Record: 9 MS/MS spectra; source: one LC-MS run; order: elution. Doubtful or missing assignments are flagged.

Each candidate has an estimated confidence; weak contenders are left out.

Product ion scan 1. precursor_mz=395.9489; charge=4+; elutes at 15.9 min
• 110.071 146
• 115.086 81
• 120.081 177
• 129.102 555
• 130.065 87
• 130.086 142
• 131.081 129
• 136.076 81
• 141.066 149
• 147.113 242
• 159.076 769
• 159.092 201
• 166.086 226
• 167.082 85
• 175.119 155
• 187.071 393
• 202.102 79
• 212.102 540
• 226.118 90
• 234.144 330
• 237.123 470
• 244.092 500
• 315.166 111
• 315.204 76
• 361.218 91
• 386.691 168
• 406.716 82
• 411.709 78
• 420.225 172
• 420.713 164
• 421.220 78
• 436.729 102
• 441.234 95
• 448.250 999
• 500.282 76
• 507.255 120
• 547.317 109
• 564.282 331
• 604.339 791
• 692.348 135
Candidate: EKIRDESASGSWSK via the M+1 peak, probability 90%
Backbone bonds with an ion: 5 of 13 | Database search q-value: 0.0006 | Precursor neutral mass: 1579.766 Da (M+1 peak) | Order not shown by the fragments: E1-S9
Assignments:
y1-H2O+ 129.10
y5+ 564.28
y2+ 234.14
y1+ 147.11
imm(W) 159.09
y3+ 420.23
b7-H2O++ 420.71
y1-NH3+ 130.09
y4+ 507.26
y3-NH3++ 202.10

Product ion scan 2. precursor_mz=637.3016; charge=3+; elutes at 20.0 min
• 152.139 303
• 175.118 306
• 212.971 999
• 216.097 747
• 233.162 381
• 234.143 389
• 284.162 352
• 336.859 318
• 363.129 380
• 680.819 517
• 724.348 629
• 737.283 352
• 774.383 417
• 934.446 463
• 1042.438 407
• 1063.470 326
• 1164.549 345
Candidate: SQM[+15.9949]VSPVTEDATEDKQK via the M+1 peak, probability 90%
Backbone bonds with an ion: 6 of 16 | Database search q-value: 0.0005 | Precursor neutral mass: 1908.883 Da (M+1 peak) | Order not shown by the fragments: S1-Q2, S5-V7, D10-K17
Assignments:
b2+ 216.10
y13++ 724.35
y8+ 934.45
b3+ 363.13
int VSP 284.16
y10+ 1164.55
y9+ 1063.47

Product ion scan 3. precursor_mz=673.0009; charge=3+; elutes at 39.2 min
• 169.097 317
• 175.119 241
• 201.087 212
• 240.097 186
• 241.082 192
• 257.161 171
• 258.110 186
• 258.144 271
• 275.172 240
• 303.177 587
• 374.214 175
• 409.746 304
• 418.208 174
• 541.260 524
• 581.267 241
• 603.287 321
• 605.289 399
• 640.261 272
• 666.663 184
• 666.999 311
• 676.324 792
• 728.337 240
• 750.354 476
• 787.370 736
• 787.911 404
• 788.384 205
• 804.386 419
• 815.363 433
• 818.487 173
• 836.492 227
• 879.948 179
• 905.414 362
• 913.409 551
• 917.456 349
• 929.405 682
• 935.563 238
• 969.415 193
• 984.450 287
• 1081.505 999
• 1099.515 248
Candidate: QEAEEAKEALLQASQDQK via the M+1 peak, probability 90%
Backbone bonds with an ion: 6 of 17 | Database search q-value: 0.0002 | Precursor neutral mass: 2015.981 Da (M+1 peak) | Order not shown by the fragments: Q1-E2, A3-L10, S14-D16, Q17-K18
Assignments:
b10-H2O+ 1081.51
y6+ 676.32
y7-NH3+ 787.37
b10-H2O++ 541.26
y7+ 804.39
y5+ 605.29
y8+ 917.46
parent-NH3+++ 667.00
b6-H2O+ 640.26
y2-NH3+ 258.14
b10+ 1099.52
y2+ 275.17
int EA 201.09
b9-NH3+ 969.42
b2-NH3+ 241.08
b2-H2O+ 240.10
b2+ 258.11
parent-H2O+++ 666.66
y16++ 879.95
y2-H2O+ 257.16

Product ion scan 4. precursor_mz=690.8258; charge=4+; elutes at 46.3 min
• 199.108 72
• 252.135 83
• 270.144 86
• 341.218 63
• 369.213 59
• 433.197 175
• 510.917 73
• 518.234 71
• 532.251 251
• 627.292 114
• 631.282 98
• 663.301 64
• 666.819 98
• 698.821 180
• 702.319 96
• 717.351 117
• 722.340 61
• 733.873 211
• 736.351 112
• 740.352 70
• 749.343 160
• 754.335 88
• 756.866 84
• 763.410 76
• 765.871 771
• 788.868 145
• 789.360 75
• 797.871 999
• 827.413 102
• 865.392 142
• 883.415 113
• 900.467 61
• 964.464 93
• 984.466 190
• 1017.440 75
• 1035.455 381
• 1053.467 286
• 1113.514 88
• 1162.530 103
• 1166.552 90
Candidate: KNPM[+15.9949]TNYSTIPTAVM[+31.9898]DHSISAFMR, probability 35%; else anything else, probability 65%
Precursor neutral mass: 2759.274 Da
Assignments:
y14++ 797.87
b9-H2O+ 1035.46
b9+ 1053.47
y9++ 532.25
y12++ 698.82
b7++ 433.20
y13++ 749.34
y14-H2O++ 788.87
b7+ 865.39
b6+ 702.32
b10+ 1166.55
int PTA 270.14
int PTA-H2O 252.14
y14-NH3++ 789.36
int PT 199.11
b9-H2O++ 518.23
y11++ 663.30
int PTAV 369.21

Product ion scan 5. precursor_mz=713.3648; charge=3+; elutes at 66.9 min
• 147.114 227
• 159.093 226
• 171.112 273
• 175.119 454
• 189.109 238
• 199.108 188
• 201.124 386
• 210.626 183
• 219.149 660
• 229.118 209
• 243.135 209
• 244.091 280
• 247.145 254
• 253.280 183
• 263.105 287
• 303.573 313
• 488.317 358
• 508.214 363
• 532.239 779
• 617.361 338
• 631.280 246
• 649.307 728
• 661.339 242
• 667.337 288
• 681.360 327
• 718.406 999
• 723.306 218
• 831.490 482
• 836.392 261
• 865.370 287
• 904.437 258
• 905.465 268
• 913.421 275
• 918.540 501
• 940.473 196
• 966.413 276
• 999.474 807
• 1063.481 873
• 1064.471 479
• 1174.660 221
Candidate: C[+47.9847]KDIGSALQANASLTELSLR, probability 85%; else anything else, probability 15%
Error: +1.9 ppm | Backbone bonds with an ion: 10 of 19 | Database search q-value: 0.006 | Precursor neutral mass: 2137.073 Da | Order not shown by the fragments: C1-I4, G5-A7, A10-A12, L17-L19
Assignments:
y6+ 718.41
y8+ 918.54
y7+ 831.49
y1+ 175.12
b4+ 508.21
y4+ 488.32
y5+ 617.36
b8+ 836.39
y11+ 1174.66
b7+ 723.31

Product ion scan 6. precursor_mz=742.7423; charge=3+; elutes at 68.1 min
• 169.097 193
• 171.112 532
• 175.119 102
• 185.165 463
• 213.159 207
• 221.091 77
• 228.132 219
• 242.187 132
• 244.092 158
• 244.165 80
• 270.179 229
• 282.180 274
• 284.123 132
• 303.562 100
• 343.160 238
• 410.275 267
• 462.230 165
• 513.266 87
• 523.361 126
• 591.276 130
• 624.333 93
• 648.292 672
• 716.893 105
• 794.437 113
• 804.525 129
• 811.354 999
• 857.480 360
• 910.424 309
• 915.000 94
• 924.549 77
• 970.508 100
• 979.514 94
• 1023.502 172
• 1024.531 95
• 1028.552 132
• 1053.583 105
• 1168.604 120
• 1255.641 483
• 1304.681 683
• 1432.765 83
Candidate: AVVQDPALKPLALVYGEATS[+27.9949]R, probability 70%; else AVVQDPALKPLALVYGEAT[+27.9949]SR, probability 15%
Precursor neutral mass: 2225.205 Da
Assignments under the best match:
y7+ 811.35
y12+ 1304.68
y6+ 648.29
b2+ 171.11
int LV-CO 185.17
y16++ 857.48
y8+ 910.42
int PAL 282.18
int PALK 410.28
int VQD 343.16
b3+ 270.18
int VQ 228.13
int LV 213.16
int PA 169.10
y9+ 1023.50
y4+ 462.23
int QD 244.09
int DPA 284.12
a3+ 242.19
y19++ 1028.55
y5+ 591.28
b8+ 794.44
y13++ 716.89
y1+ 175.12
y18-NH3++ 970.51
y17++ 915.00
b5+ 513.27
y13+ 1432.77
int YG 221.09

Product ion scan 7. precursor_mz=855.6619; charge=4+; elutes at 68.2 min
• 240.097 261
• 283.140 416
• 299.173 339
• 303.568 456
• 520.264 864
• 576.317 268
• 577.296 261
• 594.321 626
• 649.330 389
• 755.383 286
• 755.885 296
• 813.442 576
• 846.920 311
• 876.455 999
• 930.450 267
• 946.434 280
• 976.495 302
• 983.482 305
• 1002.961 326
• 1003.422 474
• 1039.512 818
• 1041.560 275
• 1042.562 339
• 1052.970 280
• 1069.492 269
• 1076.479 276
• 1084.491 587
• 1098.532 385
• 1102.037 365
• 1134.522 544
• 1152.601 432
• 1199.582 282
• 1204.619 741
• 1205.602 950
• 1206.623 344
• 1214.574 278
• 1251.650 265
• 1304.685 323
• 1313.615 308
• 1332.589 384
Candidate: HLLETPGQYLVYNGDLVEYEADHM[+15.9949]AQLQR via the M+1 peak, probability 60%; else HLLETPGQYLVYN[+0.9840]GDLVEYEADHM[+15.9949]AQLQR, probability 20%; else anything else, probability 20%
Precursor neutral mass: 3418.618 Da (M+1 peak)
Assignments under the best match:
b8+ 876.46
b9++ 520.26
b9+ 1039.51
b5+ 594.32
y18++ 1084.49
b10+ 1152.60
int PGQ 283.14
y17++ 1002.96
y11-CH4SO+ 1313.62
b13-H2O++ 755.89
y10+ 1214.57
b5-H2O+ 576.32
b11+ 1251.65

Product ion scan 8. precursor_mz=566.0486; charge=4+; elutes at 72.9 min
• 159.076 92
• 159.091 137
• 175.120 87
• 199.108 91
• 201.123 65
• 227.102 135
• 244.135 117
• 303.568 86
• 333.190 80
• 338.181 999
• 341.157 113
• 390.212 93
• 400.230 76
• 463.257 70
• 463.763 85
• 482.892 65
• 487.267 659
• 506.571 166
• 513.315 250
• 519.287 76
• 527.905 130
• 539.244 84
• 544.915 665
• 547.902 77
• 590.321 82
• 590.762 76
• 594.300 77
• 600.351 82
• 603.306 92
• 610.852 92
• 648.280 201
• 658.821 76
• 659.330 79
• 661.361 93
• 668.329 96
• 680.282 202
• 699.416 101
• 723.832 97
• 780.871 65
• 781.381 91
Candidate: EDFKRELDSITPEVLPGWK via the M+2 peak, probability 90%
Backbone bonds with an ion: 6 of 18 | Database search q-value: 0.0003 | Precursor neutral mass: 2260.165 Da (M+2 peak) | Order not shown by the fragments: E1-T11, P12-E13, W18-K19
Assignments:
y4+ 487.27
imm(W) 159.09
y4++ 244.14
int PGW 341.16
y6+ 699.42
y3+ 390.21
y8++ isotope 463.76
y5+ 600.35
y2+ 333.19
b11-H2O++ 658.82
y8++ 463.26
b13++ 780.87

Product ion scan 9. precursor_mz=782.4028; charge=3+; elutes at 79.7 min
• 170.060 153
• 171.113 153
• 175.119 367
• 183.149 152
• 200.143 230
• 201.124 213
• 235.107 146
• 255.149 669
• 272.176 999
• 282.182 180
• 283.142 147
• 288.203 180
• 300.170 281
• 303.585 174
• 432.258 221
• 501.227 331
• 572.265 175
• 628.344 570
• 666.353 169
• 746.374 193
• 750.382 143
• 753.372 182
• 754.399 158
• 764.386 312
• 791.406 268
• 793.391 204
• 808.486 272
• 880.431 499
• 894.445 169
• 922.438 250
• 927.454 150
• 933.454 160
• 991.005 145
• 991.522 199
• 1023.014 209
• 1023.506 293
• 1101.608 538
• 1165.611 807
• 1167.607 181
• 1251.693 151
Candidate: WLSGLAEWHVPTAGM[+15.9949]FLWVK via the M+1 peak, probability 85%; else anything else, probability 15%
Backbone bonds with an ion: 6 of 19 | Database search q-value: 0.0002 | Precursor neutral mass: 2344.187 Da (M+1 peak) | Order not shown by the fragments: W1-L2, S3-L5, E7-V10, P11-G14, M15-L17, W18-K20
Assignments:
a2+ 272.18
y10+ 1165.61
b6+ 628.34
y10-CH4SO+ 1101.61
b2+ 300.17
y3+ 432.26
y18++ 1023.01
b14++ 753.37
y15++ 894.45

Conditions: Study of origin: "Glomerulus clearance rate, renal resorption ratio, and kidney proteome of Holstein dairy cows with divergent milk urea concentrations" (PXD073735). Organism(s): Bos taurus. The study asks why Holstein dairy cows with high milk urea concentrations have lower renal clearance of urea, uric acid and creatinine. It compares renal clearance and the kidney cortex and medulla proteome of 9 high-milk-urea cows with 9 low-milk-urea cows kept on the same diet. Sample conditions: strain: German Holstein; material: kidney cortex and medulla; medium: total mixed ration, 15% crude protein. Proteolysis was carried out with trypsin. Measured on Q Exactive HF.